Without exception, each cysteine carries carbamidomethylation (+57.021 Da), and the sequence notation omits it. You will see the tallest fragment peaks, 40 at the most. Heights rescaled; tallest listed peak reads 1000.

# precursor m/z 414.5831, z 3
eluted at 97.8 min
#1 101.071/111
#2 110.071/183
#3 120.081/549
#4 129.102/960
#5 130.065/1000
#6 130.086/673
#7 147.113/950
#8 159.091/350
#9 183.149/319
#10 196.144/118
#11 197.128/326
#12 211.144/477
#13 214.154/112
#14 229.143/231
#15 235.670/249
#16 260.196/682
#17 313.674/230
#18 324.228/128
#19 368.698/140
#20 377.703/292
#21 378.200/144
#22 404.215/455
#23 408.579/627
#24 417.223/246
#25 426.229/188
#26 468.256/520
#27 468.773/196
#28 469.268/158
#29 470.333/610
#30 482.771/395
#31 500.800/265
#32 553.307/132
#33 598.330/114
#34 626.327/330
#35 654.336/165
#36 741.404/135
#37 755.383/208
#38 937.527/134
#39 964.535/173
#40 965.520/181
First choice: QLSRWTPIIK (prob. 0.90)
PTMs: none
Theoretical neutral mass: 1240.7292 Da
Mass error: -1.4 ppm
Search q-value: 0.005
Source protein: Syntaxin-binding protein 1 (STXBP1, P61764)
Position in protein: 474-483
Protein's organism: Homo sapiens
Residues the ladder does not order: Q1-L2, S3-T6, P7-I8
What each peak is: 147.113 -> y1; 260.196 -> y2; 470.333 -> y4; 235.670 -> y4^2; 500.800 -> y8^2; 129.102 -> y1-18; 130.086 -> y1-17; 468.256 -> b4-17; 654.336 -> b5-17; 755.383 -> b6-17; 377.703 -> b6-18^2; 426.229 -> b7-18^2; 964.535 -> b8-18; 965.520 -> b8-17; 482.771 -> b8-18^2; 101.071 -> a1; 214.154 -> a2; 408.579 -> parent-18^3; 183.149 -> internal-PI-28; 211.144 -> internal-PI; 324.228 -> internal-PII; 159.091 -> immonium W

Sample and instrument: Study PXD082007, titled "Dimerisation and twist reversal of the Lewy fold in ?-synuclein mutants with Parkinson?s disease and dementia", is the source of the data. Sample source (organism): Homo sapiens. The proteins underwent trypsin digestion. The experiment used HCD for fragmentation.